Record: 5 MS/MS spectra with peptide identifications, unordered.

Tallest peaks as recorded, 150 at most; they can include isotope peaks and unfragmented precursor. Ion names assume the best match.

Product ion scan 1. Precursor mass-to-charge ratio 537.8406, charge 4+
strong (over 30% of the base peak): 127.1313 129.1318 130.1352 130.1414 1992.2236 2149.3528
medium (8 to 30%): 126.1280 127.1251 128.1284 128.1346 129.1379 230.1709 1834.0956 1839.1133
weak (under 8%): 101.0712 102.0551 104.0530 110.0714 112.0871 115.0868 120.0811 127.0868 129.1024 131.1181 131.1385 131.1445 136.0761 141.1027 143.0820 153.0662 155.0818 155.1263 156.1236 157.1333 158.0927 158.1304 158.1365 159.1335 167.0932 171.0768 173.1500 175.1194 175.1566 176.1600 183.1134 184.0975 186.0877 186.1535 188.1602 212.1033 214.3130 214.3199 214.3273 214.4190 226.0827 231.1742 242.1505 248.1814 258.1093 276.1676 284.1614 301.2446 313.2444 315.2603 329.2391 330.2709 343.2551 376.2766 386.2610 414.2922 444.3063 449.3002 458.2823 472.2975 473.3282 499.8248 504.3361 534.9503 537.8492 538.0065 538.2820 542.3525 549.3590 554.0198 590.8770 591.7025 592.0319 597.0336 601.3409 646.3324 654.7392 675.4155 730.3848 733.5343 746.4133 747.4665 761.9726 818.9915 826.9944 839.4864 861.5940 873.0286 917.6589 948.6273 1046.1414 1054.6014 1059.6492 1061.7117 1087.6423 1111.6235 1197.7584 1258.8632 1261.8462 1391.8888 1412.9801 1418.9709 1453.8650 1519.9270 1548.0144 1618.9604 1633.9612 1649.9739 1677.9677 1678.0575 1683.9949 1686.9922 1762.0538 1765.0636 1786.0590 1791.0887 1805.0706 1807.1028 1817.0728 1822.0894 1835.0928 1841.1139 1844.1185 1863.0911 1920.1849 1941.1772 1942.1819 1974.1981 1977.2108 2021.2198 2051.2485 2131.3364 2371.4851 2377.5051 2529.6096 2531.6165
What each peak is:
- immonium Q, 101.0712
- immonium E, 102.0551
- reporter ion, 126.1280
- reporter ion, 127.1251
- reporter ion, 127.1313
- reporter ion, 128.1284
- reporter ion, 128.1346
- reporter ion, 129.1318
- reporter ion, 129.1379
- reporter ion, 130.1352
- reporter ion, 130.1414
- reporter ion, 131.1385
- reporter ion, 131.1445
- tag ion, 230.1709
- tag ion M+1, 231.1742
- a1, 315.2603
- b1, 343.2551
- y1, 376.2766
- a2, 444.3063
- b2, 472.2975
- b9^3+, 591.7025
- b9^3+ M+1, 592.0319
- b3, 601.3409
- b4, 730.3848
- y2, 733.5343
- y3, 861.5940
- y4, 948.6273
- a5, 1059.6492
- y5, 1061.7117
- b5, 1087.6423
- y6, 1418.9709
- y7, 1548.0144
Possible sequences:
#1 [TMT6plex]-LEEEK[TMT6plex]LSQK[TMT6plex]K[TMT6plex]	0.90
Monoisotopic mass: 2147.3337 Da
Measured neutral mass: 2147.333 Da

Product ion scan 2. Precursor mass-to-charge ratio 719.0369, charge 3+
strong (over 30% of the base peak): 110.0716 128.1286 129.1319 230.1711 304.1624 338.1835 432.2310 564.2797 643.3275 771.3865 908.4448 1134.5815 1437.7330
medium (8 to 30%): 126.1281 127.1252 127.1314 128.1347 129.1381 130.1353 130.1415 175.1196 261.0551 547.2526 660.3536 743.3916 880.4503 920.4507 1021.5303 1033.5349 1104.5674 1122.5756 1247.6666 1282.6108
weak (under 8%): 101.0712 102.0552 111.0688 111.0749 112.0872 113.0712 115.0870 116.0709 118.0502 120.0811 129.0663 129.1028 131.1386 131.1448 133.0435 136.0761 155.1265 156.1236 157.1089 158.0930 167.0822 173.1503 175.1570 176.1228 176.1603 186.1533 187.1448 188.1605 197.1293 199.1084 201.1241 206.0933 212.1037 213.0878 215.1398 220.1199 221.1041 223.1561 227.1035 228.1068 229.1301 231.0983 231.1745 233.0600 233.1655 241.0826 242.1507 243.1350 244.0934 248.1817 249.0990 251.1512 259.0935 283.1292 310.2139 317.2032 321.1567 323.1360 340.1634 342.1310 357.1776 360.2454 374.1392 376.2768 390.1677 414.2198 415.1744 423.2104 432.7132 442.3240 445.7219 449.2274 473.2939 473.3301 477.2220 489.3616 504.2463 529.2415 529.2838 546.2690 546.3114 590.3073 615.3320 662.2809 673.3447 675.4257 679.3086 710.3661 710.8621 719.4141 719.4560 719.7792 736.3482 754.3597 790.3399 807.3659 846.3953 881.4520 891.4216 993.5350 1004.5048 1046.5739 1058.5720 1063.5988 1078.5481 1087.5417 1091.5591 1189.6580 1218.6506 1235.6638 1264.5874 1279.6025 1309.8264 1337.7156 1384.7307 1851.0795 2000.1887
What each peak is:
- immonium Q, 101.0712
- immonium E, 102.0552
- immonium H, 110.0716
- immonium H M+1, 111.0749
- immonium R-NH3, 112.0872
- reporter ion, 126.1281
- reporter ion, 127.1252
- reporter ion, 127.1314
- reporter ion, 128.1286
- reporter ion, 128.1347
- reporter ion, 129.1319
- reporter ion, 129.1381
- reporter ion, 130.1353
- reporter ion, 130.1415
- reporter ion, 131.1386
- reporter ion, 131.1448
- immonium Y, 136.0761
- y1-H2O, 157.1089
- y1-NH3, 158.0930
- y1, 175.1196
- y1 M+1, 176.1228
- internal-LT-CO, 187.1448
- internal-LT-H2O, 197.1293
- internal-PE-CO, 199.1084
- internal-PN, 212.1037
- internal-DP, 213.0878
- internal-LT, 215.1398
- internal-HL-CO, 223.1561
- internal-PE, 227.1035
- internal-PE M+1, 228.1068
- tag ion, 230.1711
- tag ion M+1, 231.1745
- internal-IQ, 242.1507
- internal-QD, 244.0934
- internal-HL, 251.1512
- b1, 317.2032
- y2-NH3, 321.1567
- y2, 338.1835
- internal-PNQ, 340.1634
- internal-DPE, 342.1310
- internal-IQD, 357.1776
- internal-PEY, 390.1677
- b2-H2O, 414.2198
- b2, 432.2310
- b6-H2O^2+, 445.7219
- internal-PNQH, 477.2220
- b3, 529.2838
- y4-H2O, 546.2690
- y4-NH3, 547.2526
- y4, 564.2797
- internal-PNQHL, 590.3073
- y10-H2O^2+, 615.3320
- b4, 643.3275
- y5-NH3, 662.2809
- y5, 679.3086
- a5, 743.3916
- b5-NH3, 754.3597
- b5, 771.3865
- y6-NH3, 790.3399
- y6, 807.3659
- a6, 880.4503
- a6 M+1, 881.4520
- b6-NH3, 891.4216
- b6, 908.4448
- y7, 920.4507
- a7, 993.5350
- b7-NH3, 1004.5048
- b7, 1021.5303
- y8, 1033.5349
- b8-H2O, 1104.5674
- b8, 1122.5756
- y9, 1134.5815
- b9, 1235.6638
- y10, 1247.6666
- y11, 1384.7307
Possible sequences:
#1 [TMT6plex]-SDPNQHLTIIQDPEYR	0.99
Monoisotopic mass: 2154.0908 Da
Measured neutral mass: 2154.089 Da

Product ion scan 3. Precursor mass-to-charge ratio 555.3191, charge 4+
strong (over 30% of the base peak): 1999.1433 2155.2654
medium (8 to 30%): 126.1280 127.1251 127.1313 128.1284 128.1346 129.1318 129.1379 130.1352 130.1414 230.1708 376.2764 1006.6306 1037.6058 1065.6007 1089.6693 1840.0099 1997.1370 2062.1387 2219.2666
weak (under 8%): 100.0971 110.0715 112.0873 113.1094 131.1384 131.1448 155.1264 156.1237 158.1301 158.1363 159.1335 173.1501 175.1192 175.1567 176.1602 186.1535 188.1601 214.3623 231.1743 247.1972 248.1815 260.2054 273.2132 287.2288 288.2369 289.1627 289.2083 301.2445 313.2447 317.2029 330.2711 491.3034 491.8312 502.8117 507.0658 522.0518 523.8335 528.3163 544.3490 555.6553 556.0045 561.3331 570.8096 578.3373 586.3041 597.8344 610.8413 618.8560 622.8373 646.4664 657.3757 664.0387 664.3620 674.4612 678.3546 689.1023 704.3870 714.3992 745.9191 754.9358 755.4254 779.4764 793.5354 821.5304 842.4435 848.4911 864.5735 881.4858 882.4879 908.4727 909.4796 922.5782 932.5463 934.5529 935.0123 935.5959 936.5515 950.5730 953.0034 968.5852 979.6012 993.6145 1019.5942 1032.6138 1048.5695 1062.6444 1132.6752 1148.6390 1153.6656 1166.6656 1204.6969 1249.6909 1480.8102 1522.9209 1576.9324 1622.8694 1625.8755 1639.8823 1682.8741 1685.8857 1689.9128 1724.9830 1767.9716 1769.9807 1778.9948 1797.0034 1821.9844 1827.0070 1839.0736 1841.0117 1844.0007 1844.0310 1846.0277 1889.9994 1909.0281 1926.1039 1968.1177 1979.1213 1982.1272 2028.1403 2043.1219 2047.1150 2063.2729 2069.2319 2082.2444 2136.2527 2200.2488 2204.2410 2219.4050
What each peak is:
- reporter ion, 126.1280
- reporter ion, 127.1251
- reporter ion, 127.1313
- reporter ion, 128.1284
- reporter ion, 128.1346
- reporter ion, 129.1318
- reporter ion, 129.1379
- reporter ion, 130.1352
- reporter ion, 130.1414
- reporter ion, 131.1384
- reporter ion, 131.1448
- tag ion, 230.1708
- tag ion M+1, 231.1743
- a1, 289.2083
- b1, 317.2029
- y1, 376.2764
- y2, 491.3034
- y3, 578.3373
- a2, 646.4664
- b2, 674.4612
- a3, 793.5354
- b3, 821.5304
- a4, 922.5782
- y4, 935.5959
- b4, 950.5730
- y5, 1006.6306
- a5, 1037.6058
- b5-NH3, 1048.5695
- b5, 1065.6007
- y6-CH4SO, 1089.6693
- b6-CH4SO, 1148.6390
- y6, 1153.6656
- y7-CH4SO, 1204.6969
- y9-CH4SO, 1480.8102
- b8-CH4SO, 1576.9324
- b10-CH4SO, 1778.9948
Possible sequences:
#1 [TMT6plex]-SK[TMT6plex]FEDM[Oxidation]AK[TMT6plex]SDK[TMT6plex]	0.90
Monoisotopic mass: 2217.2486 Da
Measured neutral mass: 2217.247 Da

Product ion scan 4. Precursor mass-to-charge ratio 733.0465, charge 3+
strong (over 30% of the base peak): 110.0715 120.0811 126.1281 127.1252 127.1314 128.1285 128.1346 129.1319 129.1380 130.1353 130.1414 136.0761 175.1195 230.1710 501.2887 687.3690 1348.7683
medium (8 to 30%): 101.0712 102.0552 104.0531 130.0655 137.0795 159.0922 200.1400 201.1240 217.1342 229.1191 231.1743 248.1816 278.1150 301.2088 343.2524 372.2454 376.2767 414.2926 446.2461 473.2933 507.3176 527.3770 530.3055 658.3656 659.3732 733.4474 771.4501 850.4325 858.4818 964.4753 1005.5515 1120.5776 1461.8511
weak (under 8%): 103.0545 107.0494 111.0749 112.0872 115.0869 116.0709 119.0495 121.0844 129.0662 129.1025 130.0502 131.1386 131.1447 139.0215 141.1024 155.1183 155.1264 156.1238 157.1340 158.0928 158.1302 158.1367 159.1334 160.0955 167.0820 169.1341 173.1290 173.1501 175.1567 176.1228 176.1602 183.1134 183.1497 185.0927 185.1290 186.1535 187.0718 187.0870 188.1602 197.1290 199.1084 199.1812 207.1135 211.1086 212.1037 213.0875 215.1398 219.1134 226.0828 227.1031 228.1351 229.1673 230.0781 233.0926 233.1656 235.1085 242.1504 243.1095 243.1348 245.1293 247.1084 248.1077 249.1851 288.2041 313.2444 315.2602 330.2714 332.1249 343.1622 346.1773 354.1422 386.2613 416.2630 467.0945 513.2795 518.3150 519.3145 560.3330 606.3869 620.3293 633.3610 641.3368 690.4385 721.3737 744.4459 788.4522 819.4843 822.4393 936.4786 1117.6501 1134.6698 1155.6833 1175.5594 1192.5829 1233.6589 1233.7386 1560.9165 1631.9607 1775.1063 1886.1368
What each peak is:
- immonium Q, 101.0712
- immonium E, 102.0552
- immonium R-NH3, 112.0872
- immonium F, 120.0811
- immonium F M+1, 121.0844
- reporter ion, 126.1281
- reporter ion, 127.1252
- reporter ion, 127.1314
- reporter ion, 128.1285
- reporter ion, 128.1346
- reporter ion, 129.1319
- reporter ion, 129.1380
- reporter ion, 130.1353
- reporter ion, 130.1414
- reporter ion, 131.1386
- reporter ion, 131.1447
- immonium Y, 136.0761
- immonium Y M+1, 137.0795
- y1-NH3, 158.0928
- immonium W, 159.0922
- immonium W M+1, 160.0955
- internal-SL-CO, 173.1290
- y1, 175.1195
- y1 M+1, 176.1228
- internal-SL-H2O, 183.1134
- internal-NI-CO, 200.1400
- internal-SL, 201.1240
- internal-FS-CO, 207.1135
- internal-NI, 228.1351
- internal-ID, 229.1191
- tag ion, 230.1710
- tag ion M+1, 231.1743
- internal-FS, 235.1085
- internal-LQ, 242.1504
- internal-QN, 243.1095
- internal-YN, 278.1150
- y2, 288.2041
- b1, 301.2088
- internal-NID, 343.1622
- b2, 372.2454
- y3, 416.2630
- a3, 473.2933
- b3, 501.2887
- y4-NH3, 513.2795
- y4, 530.3055
- y5-NH3, 641.3368
- y5, 658.3656
- a4, 659.3732
- b4, 687.3690
- y6, 771.4501
- a5, 822.4393
- b5, 850.4325
- y7, 858.4818
- a6, 936.4786
- b6, 964.4753
- y8, 1005.5515
- y9, 1120.5776
- b8-NH3, 1175.5594
- b8, 1192.5829
- y10, 1233.6589
Possible sequences:
#1 [TMT6plex]-AAEWYNIDFSLQNQLR	0.99
Monoisotopic mass: 2196.1167 Da
Measured neutral mass: 2196.118 Da

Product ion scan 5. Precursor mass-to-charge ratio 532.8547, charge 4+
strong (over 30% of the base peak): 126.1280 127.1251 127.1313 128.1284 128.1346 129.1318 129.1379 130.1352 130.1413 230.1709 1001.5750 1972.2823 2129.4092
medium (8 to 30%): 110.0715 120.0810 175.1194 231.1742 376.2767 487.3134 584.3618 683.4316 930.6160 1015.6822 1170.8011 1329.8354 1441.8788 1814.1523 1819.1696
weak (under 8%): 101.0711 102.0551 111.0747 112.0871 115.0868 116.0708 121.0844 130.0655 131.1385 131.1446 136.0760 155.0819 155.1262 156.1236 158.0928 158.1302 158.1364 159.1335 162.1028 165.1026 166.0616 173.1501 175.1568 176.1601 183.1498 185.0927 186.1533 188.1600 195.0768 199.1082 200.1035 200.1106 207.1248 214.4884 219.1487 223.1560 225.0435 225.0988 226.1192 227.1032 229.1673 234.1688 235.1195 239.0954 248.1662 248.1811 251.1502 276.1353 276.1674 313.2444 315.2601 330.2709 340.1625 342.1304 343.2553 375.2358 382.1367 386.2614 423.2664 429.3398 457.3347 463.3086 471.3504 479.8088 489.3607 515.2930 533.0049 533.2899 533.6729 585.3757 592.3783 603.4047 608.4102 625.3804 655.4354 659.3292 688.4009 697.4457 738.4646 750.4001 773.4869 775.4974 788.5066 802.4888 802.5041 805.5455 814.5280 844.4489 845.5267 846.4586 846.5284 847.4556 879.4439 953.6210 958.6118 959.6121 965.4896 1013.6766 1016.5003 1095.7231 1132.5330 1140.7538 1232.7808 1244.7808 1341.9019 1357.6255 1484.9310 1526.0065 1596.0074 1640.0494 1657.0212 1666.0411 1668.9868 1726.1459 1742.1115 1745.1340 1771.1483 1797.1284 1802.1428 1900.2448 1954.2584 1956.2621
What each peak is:
- reporter ion, 126.1280
- reporter ion, 127.1251
- reporter ion, 127.1313
- reporter ion, 128.1284
- reporter ion, 128.1346
- reporter ion, 129.1318
- reporter ion, 129.1379
- reporter ion, 130.1352
- reporter ion, 130.1413
- reporter ion, 131.1385
- reporter ion, 131.1446
- tag ion, 230.1709
- tag ion M+1, 231.1742
- y1, 376.2767
- b5^2+, 423.2664
- y2-H2O, 471.3504
- b6^2+, 479.8088
- y2, 489.3607
- y3, 603.4047
- b4, 788.5066
- b5, 845.5267
- a6, 930.6160
- b6, 958.6118
- y6, 1170.8011
- b9, 1526.0065
- b10, 1640.0494
Possible sequences:
#1 [TMT6plex]-GGSK[TMT6plex]GIPLK[TMT6plex]NIK[TMT6plex]	0.90
Monoisotopic mass: 2127.3915 Da
Measured neutral mass: 2127.390 Da

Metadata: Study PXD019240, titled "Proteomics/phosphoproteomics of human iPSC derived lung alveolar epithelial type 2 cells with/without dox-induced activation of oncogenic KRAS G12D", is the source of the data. The sample was prepared from Homo sapiens. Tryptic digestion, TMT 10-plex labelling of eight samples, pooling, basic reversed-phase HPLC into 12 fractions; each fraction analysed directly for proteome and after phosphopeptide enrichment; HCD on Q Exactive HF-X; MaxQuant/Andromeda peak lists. The enzyme used for digestion was trypsin. These spectra were measured on Q Exactive HF-X. Processing: isotope clusters collapsed and converted to charge 1; other peaks left as measured.